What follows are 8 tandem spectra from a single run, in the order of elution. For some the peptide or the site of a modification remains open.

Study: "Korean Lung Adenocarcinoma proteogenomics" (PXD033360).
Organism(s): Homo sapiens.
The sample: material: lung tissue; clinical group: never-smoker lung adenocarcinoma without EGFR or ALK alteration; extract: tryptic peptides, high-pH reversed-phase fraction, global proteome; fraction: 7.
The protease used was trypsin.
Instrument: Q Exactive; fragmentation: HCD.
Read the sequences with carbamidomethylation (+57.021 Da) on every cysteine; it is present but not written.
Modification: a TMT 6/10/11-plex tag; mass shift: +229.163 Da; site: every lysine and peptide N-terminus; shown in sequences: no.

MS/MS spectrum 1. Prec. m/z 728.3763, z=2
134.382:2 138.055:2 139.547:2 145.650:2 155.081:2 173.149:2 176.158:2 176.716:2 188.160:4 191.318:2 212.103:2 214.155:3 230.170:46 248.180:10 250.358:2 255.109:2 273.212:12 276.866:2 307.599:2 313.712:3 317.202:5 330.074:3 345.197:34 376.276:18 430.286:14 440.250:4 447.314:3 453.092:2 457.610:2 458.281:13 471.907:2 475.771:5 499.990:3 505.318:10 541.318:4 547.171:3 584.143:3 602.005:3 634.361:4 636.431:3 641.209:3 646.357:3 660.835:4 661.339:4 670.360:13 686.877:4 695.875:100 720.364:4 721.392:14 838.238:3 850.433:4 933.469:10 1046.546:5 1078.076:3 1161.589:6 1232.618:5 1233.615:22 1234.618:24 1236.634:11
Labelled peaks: tag ion (230.170); a1 (317.202); b1 (345.197); y1 (376.276); a2 (430.286); b2 (458.281); y2 (505.318); b3-64 (541.318); y3 (634.361); b4-64 (670.360); precursor-64^2 (695.875); y4 (721.392); y5 (850.433); y6-64 (933.469)
Assignment: DLM[+15.9949]ESEEK via the M+1 peak
Posterior probability: 0.99
Could also be: none
Calculated mass: 1453.7376 Da | Matched intensity: 60% | Cleavages seen: 7 of 7 | Order not fixed by the main ion series: none

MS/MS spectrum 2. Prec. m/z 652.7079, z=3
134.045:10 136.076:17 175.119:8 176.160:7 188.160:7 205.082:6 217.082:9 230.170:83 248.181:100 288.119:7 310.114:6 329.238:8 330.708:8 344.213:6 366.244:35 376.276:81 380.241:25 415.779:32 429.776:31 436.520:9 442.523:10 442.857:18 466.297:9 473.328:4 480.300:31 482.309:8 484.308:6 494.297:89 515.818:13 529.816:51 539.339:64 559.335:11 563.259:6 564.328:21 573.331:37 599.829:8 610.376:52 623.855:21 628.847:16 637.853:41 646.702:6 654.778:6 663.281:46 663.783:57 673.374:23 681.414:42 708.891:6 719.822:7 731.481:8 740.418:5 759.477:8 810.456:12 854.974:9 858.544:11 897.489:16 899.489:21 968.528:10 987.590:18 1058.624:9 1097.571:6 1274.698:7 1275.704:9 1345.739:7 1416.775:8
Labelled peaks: no ion series assigned
Assignment: unknown

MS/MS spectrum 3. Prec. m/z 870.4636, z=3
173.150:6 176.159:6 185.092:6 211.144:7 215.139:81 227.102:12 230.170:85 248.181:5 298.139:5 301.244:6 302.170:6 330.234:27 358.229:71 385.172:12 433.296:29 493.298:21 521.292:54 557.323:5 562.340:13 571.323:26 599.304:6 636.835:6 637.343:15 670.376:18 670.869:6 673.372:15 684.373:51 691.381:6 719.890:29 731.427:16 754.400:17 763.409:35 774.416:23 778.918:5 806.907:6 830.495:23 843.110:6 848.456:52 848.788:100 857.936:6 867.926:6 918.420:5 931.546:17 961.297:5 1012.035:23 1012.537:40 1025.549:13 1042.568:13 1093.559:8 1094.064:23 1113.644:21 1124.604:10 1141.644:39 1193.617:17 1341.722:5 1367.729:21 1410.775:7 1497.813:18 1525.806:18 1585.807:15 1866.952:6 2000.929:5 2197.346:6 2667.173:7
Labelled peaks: tag ion (230.170); a1 (330.234); b1 (358.229); y2 (433.296); a2 (493.298); b2 (521.292); y3 (562.340); y4-18 (673.372); y4 (691.381); b4 (731.427); y5-64 (774.416); b11^2 (778.918); b5 (830.495); precursor-64^3 (848.456); precursor-64^3 M+1 (848.788); b6 (931.546)
Assignment: QYPLVTPNEERNVM[+15.9949]EEGK via the M+2 peak
Posterior probability: 0.85
Could also be: something unlisted (prob. 0.15)
Calculated mass: 2606.3416 Da | Matched intensity: 44% | Cleavages seen: 9 of 17 | Order not fixed by the main ion series: P3-L4, P7-R11, N12-M14, G17-K18

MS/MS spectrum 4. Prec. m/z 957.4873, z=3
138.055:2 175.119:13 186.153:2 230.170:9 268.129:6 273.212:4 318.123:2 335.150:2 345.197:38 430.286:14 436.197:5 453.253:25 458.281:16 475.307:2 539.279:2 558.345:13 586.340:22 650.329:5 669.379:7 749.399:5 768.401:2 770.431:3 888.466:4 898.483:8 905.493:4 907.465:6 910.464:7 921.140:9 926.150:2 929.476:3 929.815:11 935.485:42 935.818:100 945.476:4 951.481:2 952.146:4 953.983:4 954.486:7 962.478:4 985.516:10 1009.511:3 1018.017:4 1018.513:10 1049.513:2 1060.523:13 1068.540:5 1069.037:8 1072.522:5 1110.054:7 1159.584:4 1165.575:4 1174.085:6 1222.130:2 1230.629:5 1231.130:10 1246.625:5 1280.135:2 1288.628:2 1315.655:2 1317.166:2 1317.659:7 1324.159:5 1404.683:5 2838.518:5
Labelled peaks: y1 (175.119); tag ion (230.170); y2-17 (318.123); y2 (335.150); b1 (345.197); a2 (430.286); y3 (436.197); y7^2 (453.253); b2 (458.281); y9^2 (539.279); a3 (558.345); b3 (586.340); y5 (650.329); b4-64 (669.379); y6 (749.399); y7-17 (888.466); b6-64 (898.483); y7 (905.493); y17^2 (910.464); precursor-64^3 (935.485); precursor-64^3 M+1 (935.818); y18-17^2 (945.476); y18^2 (953.983); y18^2 M+1 (954.486); b6 (962.478); b7-64 (985.516); y19-17^2 (1009.511); y19^2 (1018.017); y19^2 M+1 (1018.513); b7 (1049.513); b18^2 (1060.523); y20^2 (1068.540); y20^2 M+1 (1069.037); b19^2 (1110.054); y10-17 (1159.584); y11-17 (1246.625); y12-17 (1317.659); y13-17 (1404.683)
Assignment: DIQM[+15.9949]TQSPSTLSASVGDRVTITCR via the M+2 peak
Posterior probability: 0.99
Could also be: none
Calculated mass: 2867.4320 Da | Matched intensity: 80% | Cleavages seen: 14 of 23 | Order not fixed by the main ion series: P8-V15, G16-D17, T20-I21

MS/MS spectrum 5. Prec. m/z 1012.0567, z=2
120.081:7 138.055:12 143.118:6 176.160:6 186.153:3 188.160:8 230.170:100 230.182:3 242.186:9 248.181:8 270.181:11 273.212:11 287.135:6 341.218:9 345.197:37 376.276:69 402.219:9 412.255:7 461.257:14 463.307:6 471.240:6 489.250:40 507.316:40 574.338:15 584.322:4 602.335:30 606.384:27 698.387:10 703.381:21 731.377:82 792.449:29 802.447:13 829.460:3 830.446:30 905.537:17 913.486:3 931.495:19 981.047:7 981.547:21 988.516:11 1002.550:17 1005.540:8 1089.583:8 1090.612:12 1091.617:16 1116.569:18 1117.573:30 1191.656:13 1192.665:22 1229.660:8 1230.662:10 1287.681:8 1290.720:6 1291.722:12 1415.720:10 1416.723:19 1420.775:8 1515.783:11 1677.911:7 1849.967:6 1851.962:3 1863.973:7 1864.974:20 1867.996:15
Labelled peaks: tag ion (230.170); internal TGQ (287.135); b1 (345.197); y1 (376.276); b2 (402.219); a3 (461.257); b3-18 (471.240); b3 (489.250); y2 (507.316); a4 (574.338); b4-18 (584.322); b4 (602.335); y3 (606.384); a5 (703.381); b5 (731.377); y5 (792.449); a6 (802.447); b6 (830.446); y6 (905.537); b7-18 (913.486); b7 (931.495); b8 (988.516); y8 (1090.612); y8 M+1 (1091.617); b9 (1116.569); b9 M+1 (1117.573); y9 (1191.656); y9 M+1 (1192.665); b10 (1229.660); b10 M+1 (1230.662); y10 (1290.720); y10 M+1 (1291.722); b12 (1415.720); b12 M+1 (1416.723)
Assignment: DGSLEVTGQLGEVMK via the M+2 peak
Posterior probability: 0.99
Could also be: none
Calculated mass: 2020.0916 Da | Matched intensity: 75% | Cleavages seen: 13 of 14 | Order not fixed by the main ion series: G11-E12

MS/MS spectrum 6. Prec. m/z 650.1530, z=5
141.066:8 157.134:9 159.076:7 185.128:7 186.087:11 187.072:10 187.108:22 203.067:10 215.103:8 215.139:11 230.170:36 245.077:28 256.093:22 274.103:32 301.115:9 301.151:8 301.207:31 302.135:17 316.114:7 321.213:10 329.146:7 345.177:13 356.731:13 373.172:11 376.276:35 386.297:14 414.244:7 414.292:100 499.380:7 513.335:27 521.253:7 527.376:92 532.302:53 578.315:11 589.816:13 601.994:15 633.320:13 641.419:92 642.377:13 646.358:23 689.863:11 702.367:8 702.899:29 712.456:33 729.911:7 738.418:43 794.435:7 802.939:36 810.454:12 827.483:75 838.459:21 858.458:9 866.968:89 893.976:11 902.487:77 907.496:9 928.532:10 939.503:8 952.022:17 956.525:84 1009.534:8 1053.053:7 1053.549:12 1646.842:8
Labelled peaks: internal AS-18 (141.066); internal LA-28 (157.134); internal AS (159.076); internal LA (185.128); internal NA (186.087); internal AD (187.072); internal DV-28 (187.108); internal SD (203.067); internal DV (215.103); tag ion (230.170); internal DE (245.077); internal ASD-18 (256.093); internal ASD (274.103); internal NAD (301.115); b1 (301.207); internal SDV (302.135); internal ADE (316.114); internal AGAE (329.146); internal ASDV (373.172); y1 (376.276); a2 (386.297); b2 (414.292); a3 (499.380); y2 (513.335); b3 (527.376); y6^2 (532.302); y13^3 (578.315); y7^2 (589.816); y14^3 (601.994); b4 (641.419); y3 (642.377); y8^2 (646.358); y17^3 (702.367); y9^2 (702.899); b5 (712.456); y10-17^2 (729.911); y10^2 (738.418); y11^2 (802.939); b6-17 (810.454); b6 (827.483); y12^2 (838.459); y13-17^2 (858.458); y13^2 (866.968); y14-17^2 (893.976); y14^2 (902.487); y5 (907.496); a7 (928.532); b7-17 (939.503); y15^2 (952.022); b7 (956.525); y16^2 (1009.534); y17^2 (1053.053); y17^2 M+1 (1053.549)
Assignment: ALINADELASDVAGAEALLDRHQEHK via the M+2 peak
Posterior probability: 0.99
Could also be: none
Calculated mass: 3243.7253 Da | Matched intensity: 93% | Cleavages seen: 23 of 25 | Order not fixed by the main ion series: L8-A9, H22-Q23

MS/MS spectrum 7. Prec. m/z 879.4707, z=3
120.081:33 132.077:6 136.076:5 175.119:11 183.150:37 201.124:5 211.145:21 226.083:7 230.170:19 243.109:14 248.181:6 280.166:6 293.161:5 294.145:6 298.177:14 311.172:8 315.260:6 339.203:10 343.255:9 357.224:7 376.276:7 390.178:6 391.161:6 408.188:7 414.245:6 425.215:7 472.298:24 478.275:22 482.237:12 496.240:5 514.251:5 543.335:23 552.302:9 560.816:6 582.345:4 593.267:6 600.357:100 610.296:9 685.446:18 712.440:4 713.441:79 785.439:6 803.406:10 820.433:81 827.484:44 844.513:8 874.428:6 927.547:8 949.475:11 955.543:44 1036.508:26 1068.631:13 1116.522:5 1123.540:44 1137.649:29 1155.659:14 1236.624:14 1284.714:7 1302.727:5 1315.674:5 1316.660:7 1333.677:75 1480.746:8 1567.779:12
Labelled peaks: F immonium (120.081); Y immonium (136.076); y1 (175.119); internal PL-28 (183.150); internal LS (201.124); internal PL (211.145); tag ion (230.170); internal NQ (243.109); internal PLS-18 (280.166); internal PLS (298.177); a1 (315.260); internal PIQ (339.203); b1 (343.255); y3-17 (408.188); y3 (425.215); b2 (472.298); y4 (482.237); internal PLSSE (514.251); b3 (543.335); b4-18 (582.345); y5-17 (593.267); b4 (600.357); y5 (610.296); a5 (685.446); b5 (713.441); y7-17 (803.406); y7 (820.433); b6 (827.484); a7 (927.547); y8 (949.475); b7 (955.543); y9 (1036.508); b8 (1068.631); y10 (1123.540); b9-18 (1137.649); b9 (1155.659); y11 (1236.624); b10-18 (1284.714); b10 (1302.727); y12-18 (1315.674); y12-17 (1316.660); y12 (1333.677); y13 (1480.746); y14 (1567.779)
Assignment: LEAGINQLSFPLSSEPIQGSYR via the M+1 peak
Posterior probability: 0.99
Could also be: none
Calculated mass: 2634.3856 Da | Matched intensity: 87% | Cleavages seen: 19 of 21 | Order not fixed by the main ion series: P16-I17, S20-Y21

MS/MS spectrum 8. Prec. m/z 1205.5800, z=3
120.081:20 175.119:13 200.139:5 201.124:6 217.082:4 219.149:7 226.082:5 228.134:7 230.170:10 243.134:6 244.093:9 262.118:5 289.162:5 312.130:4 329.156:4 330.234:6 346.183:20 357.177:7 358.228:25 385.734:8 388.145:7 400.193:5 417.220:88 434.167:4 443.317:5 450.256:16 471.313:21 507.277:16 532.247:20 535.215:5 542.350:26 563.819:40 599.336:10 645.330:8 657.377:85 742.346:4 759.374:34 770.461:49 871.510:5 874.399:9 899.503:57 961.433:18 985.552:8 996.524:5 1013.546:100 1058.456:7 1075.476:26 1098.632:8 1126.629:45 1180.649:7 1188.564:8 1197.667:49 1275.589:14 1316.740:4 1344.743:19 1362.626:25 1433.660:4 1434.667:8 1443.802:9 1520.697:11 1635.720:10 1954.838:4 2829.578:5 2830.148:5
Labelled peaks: F immonium (120.081); y1 (175.119); internal NL-28 (200.139); internal VT (201.124); internal TD (217.082); internal EN-18 (226.082); internal NL (228.134); tag ion (230.170); internal LE (243.134); internal EN (244.093); internal NF (262.118); y2 (289.162); y3-17 (329.156); a1 (330.234); y3 (346.183); internal LEN (357.177); b1 (358.228); internal TDGN (388.145); y4-17 (400.193); y4 (417.220); internal DGNF (434.167); a2 (443.317); b2 (471.313); y5 (532.247); b3 (542.350); y6 (645.330); b4 (657.377); y7-17 (742.346); y7 (759.374); b5 (770.461); a6 (871.510); y8 (874.399); b6 (899.503); y9 (961.433); a7 (985.552); b7-17 (996.524); b7 (1013.546); y10-17 (1058.456); y10 (1075.476); a8 (1098.632); b8 (1126.629); b9-17 (1180.649); y11 (1188.564); b9 (1197.667); y12 (1275.589); a10 (1316.740); b10 (1344.743); y13 (1362.626); y14 (1433.660); y14 M+1 (1434.667); b11 (1443.802); y15 (1520.697); y16 (1635.720)
Assignment: QLADLENLAFVTDGNFDSASSLNSDNLDAGNR via the M+2 peak
Posterior probability: 0.75
Could also be: QLADLENLAFVTDGN[+0.9840]FDSASSLNSDNLDAGNR via the M+1 peak (prob. 0.25)
Either deamidation, or the instrument picked a heavier isotope.